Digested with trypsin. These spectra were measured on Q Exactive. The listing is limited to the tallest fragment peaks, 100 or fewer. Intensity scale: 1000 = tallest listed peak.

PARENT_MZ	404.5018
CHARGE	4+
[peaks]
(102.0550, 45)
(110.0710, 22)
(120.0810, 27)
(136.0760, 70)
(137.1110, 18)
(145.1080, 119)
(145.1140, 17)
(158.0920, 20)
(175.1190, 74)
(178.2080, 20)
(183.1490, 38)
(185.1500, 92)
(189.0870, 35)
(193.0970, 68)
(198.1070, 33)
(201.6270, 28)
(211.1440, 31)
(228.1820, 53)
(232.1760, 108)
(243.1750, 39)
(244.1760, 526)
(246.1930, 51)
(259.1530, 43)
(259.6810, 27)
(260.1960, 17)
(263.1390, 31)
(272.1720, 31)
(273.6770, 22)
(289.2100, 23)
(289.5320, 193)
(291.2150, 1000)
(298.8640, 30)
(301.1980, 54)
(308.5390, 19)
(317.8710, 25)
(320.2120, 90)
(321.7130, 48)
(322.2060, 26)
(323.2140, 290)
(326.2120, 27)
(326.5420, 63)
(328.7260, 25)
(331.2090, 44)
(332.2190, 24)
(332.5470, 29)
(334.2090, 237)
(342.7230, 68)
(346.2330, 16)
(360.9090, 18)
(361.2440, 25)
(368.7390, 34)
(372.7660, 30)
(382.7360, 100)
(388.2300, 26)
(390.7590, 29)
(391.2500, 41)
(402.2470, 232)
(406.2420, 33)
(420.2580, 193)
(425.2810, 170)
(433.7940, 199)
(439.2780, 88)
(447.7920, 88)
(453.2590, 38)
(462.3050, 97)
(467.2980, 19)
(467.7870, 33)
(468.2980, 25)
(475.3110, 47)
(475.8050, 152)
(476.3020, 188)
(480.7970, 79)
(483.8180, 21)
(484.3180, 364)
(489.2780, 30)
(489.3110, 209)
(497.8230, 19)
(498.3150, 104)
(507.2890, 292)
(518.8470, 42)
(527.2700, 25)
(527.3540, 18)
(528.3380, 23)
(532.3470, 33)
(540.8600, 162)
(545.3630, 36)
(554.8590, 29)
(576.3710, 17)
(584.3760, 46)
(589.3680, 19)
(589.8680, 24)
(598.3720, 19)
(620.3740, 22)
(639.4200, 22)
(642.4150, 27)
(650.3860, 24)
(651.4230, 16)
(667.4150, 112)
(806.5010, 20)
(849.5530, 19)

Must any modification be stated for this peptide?
Yes, the peptide bears an iTRAQ 4-plex tag on the N-terminus and an iTRAQ 4-plex tag on K11.

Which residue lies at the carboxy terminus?
Lysine, K.

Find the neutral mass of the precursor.
1613.978 Da, found by subtracting 1.00728 from the m/z and multiplying the difference by 4.

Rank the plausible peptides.
(+144.10)-RLNRPLTLSEK(+144.10), probability 0.99

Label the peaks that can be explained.
y1 = 291.2150; y3 = 507.2890; b4-NH3^2+ = 334.2090; y2-H2O = 402.2470; b7-H2O^2+ = 489.3110; y2 = 420.2580; intact tag = 145.1080; b4-NH3 = 667.4150; b7^2+ = 498.3150; b5-NH3^2+ = 382.7360; b6-NH3^2+ = 439.2780; b6^2+ = 447.7920; b4^2+ = 342.7230; imm E = 102.0550; b5^2+ = 391.2500; b6^3+ = 298.8640; y3-H2O = 489.2780; b8^2+ = 554.8590; b7^3+ = 332.5470; y2-H2O^2+ = 201.6270; b9-H2O^2+ iso1 = 589.8680; b3 = 528.3380; y4 = 620.3740; b9^2+ = 598.3720; b9-H2O^2+ = 589.3680

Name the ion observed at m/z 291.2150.
The identity of the m/z 291.2150 peak is y1: the last residue (K), charge 1+.

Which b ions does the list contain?
b3, b4, b5, b6, b7, b8 and b9.